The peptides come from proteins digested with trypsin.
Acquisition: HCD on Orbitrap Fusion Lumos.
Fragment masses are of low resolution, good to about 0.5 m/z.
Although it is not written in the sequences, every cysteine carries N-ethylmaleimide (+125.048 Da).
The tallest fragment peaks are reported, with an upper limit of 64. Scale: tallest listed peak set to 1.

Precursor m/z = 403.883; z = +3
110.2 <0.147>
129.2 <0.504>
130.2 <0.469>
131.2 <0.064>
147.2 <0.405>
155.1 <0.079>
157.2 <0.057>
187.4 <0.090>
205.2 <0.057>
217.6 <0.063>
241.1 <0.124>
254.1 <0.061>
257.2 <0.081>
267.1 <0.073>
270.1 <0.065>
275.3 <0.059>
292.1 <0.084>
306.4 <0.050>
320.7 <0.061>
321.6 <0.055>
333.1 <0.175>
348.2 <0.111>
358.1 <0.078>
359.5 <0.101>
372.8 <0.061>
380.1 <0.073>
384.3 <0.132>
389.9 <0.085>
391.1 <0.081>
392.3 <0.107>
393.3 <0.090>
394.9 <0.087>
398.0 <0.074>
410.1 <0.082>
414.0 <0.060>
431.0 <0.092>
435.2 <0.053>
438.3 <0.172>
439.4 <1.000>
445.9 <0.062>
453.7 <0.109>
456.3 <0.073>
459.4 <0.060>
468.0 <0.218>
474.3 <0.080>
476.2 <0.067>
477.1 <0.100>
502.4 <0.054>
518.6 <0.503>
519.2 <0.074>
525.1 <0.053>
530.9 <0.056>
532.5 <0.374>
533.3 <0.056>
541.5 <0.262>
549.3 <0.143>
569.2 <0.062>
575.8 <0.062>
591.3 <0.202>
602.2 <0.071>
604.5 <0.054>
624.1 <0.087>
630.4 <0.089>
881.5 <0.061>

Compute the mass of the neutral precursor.
1208.627 Da; that is (m/z − 1.00728) times 3.

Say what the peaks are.
y1 (147.2), y3 (333.1), y6 (602.2), b3 (410.1), b8++ (439.4), b9++ (468.0), b10++ (532.5), a1 or y1-H2O (129.2)

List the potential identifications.
RPRPTPGDGEK (0.98)

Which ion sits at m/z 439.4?
The peak at m/z 439.4 comes from b8++, that is, the first 8 residues (RPRPTPGD), charge 2+.

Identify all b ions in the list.
b3, b8, b9 and b10.

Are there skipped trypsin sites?
No site was missed.

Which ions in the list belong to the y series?
y1, y3 and y6.